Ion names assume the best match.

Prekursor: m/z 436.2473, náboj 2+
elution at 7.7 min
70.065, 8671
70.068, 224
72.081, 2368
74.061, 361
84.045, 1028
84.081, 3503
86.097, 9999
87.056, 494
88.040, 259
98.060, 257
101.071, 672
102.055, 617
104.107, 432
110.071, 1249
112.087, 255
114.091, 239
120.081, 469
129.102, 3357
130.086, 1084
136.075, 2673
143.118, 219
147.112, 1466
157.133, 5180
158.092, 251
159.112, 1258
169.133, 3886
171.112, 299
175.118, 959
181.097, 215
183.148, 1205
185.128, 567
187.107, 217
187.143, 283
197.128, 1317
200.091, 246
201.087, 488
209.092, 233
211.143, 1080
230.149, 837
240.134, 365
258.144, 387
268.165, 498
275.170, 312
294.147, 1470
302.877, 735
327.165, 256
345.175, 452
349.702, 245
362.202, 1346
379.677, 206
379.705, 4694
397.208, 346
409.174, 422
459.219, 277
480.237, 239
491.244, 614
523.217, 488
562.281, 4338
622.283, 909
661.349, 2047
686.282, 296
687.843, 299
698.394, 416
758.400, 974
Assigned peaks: 147.11 y1+, 275.17 y2+, 362.20 y3+, 491.24 y4+, 562.28 y5+, 661.35 y6+, 758.40 y7+, 379.71 y7++, 211.14 b2+, 129.10 y1-H2O+, 130.09 y1-NH3+, 258.14 y2-NH3+, 345.18 y3-NH3+, 183.15 a2+, 143.12 internal-VA-CO, 169.13 internal-PV-CO, 171.11 internal-VA, 197.13 internal-PV, 201.09 internal-AQ[+0.9840], 268.17 internal-PVA, 397.21 internal-PVAQ[+0.9840], 70.07 immonium P, 72.08 immonium V, 84.05 immonium Q-NH3, 84.08 immonium K-NH3, 86.10 immonium L/I, 101.07 immonium Q
Plausible peptides:
* LPVAQ[+0.9840]SQK	99%
Mods: deamidation on Q5
Monoisotopic mass: 870.4811 Da
Mass error: -1.2 ppm
Bond coverage: 7 of 7
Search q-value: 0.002
Protein match: MICOS complex subunit Mic60 (Immt, Q8CAQ8)
Residues: 123-130
Neutral mass: 870.480 Da
Residues whose order the peaks leave open: none

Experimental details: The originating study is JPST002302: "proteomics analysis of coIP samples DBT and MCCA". organism=Mus musculus. Conditions of this sample: genotype: wild type; treatment: anti-MCCA antibody pull-down. Enzymatic digestion was performed using trypsin. Instrument and fragmentation method: Q Exactive, HCD.